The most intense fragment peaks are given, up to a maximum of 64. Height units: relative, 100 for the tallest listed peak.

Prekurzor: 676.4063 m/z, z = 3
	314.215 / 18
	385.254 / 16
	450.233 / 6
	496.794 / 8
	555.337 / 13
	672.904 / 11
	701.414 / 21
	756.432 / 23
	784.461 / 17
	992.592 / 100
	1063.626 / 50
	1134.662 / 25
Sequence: SLLALQGPLAAPVLQH(cam)LTK
Certainty: very low
What each peak is: [(992.592, "y8"), (496.794, "y8(2+)"), (1063.626, "y9"), (1134.662, "y10"), (672.904, "y12(2+)"), (701.414, "y13(2+)"), (756.432, "y14-H2O(2+)")]

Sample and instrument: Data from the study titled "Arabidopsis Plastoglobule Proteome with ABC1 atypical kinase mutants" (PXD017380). Sample: Arabidopsis thaliana. The sample: strain: Col-0; time: 2.5 weeks growth; medium: soil, 16 hour photoperiod. Proteolysis: trypsin. The instrument used was Q Exactive.